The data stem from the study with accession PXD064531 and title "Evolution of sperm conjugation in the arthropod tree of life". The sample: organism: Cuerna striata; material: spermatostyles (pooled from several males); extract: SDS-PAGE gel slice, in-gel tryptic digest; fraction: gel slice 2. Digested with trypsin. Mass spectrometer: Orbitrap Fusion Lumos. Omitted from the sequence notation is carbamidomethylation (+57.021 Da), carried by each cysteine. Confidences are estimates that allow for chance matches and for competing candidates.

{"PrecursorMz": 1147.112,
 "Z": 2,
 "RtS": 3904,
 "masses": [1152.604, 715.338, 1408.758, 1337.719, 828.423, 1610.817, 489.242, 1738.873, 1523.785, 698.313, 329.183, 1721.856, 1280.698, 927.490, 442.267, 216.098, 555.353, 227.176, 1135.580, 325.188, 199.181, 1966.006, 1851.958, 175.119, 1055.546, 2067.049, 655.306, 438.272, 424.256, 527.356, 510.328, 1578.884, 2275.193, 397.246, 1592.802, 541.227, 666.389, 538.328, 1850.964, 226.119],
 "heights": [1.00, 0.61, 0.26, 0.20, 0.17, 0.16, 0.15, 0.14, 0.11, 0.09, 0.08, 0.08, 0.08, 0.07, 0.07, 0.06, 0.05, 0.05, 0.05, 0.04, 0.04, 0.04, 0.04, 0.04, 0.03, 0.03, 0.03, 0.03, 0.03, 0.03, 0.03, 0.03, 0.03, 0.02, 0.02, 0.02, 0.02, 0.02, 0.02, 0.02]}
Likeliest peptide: LLTNLQSDAGKPQVIPEGQER (99%)
Calculated monoisotopic mass: 2292.2074 Da
Backbone bonds with an ion: 16 of 20
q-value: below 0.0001
Protein match: Uncharacterized protein (g.24524, A0A1B6FXI1)
Position in protein: 641-661
Observed mass: 2292.209 Da
Stretches of unproven order: P16-E17, G18-E20
Ions assigned: 175.119 is y1, 489.242 is y4, 715.338 is y6, 828.423 is y7, 927.490 is y8, 1055.546 is y9, 1152.604 is y10, 1280.698 is y11, 1337.719 is y12, 1408.758 is y13, 1523.785 is y14, 1610.817 is y15, 1738.873 is y16, 1851.958 is y17, 1966.006 is y18, 2067.049 is y19, 227.176 is b2, 442.267 is b4, 555.353 is b5, 1578.884 is b15, 698.313 is y6-NH3, 1135.580 is y10-NH3, 1592.802 is y15-H2O, 1721.856 is y16-NH3, 424.256 is b4-H2O, 538.328 is b5-NH3, 666.389 is b6-NH3, 199.181 is a2, 527.356 is a5, 216.098 is int TN, 226.119 is int PQ, 325.188 is int PQV, 329.183 is int LTN, 438.272 is int PQVI, 541.227 is int PEGQE